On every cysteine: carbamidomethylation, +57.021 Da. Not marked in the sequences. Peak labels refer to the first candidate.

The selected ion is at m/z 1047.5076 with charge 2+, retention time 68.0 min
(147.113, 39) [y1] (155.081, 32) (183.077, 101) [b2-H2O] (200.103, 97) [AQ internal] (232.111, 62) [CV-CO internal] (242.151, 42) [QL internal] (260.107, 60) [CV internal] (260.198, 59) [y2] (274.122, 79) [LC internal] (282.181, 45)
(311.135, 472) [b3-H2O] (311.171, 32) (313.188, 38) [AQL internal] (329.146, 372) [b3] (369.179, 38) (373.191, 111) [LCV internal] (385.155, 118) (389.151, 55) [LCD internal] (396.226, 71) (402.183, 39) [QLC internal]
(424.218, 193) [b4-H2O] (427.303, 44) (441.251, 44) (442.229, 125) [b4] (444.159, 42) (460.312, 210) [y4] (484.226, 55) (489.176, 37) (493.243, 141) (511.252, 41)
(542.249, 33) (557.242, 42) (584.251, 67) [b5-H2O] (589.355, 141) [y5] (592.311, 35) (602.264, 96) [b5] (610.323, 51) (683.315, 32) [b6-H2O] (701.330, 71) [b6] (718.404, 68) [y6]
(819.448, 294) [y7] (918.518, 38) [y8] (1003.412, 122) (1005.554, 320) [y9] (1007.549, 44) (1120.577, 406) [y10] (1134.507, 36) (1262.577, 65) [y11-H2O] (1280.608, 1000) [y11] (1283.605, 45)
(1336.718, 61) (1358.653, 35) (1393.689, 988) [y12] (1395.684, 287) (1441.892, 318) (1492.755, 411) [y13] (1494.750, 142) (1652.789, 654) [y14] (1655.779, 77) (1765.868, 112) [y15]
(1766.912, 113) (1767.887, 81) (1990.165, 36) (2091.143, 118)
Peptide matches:
1. EAQLCVLCDSVTEESIIK (very strong, 99%)
Modified residues: only the fixed ones; Formula: C87H148N22O33S2; Monoisotopic mass: 2093.0021 Da; Error: -0.7 ppm; Bond coverage: 14 of 17; Protein's organism: Candida albicans; Residues the ladder does not order: E1-Q3, S15-I16

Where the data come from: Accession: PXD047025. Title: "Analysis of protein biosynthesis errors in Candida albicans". Sampled organism(s): Candida albicans. Experimental condition: strain: T0; genotype: wild type; material: cells; medium: YPD; time: exponential phase (OD 1.0-1.5). Digestion protease: trypsin. What were the spectra measured on? Q Exactive.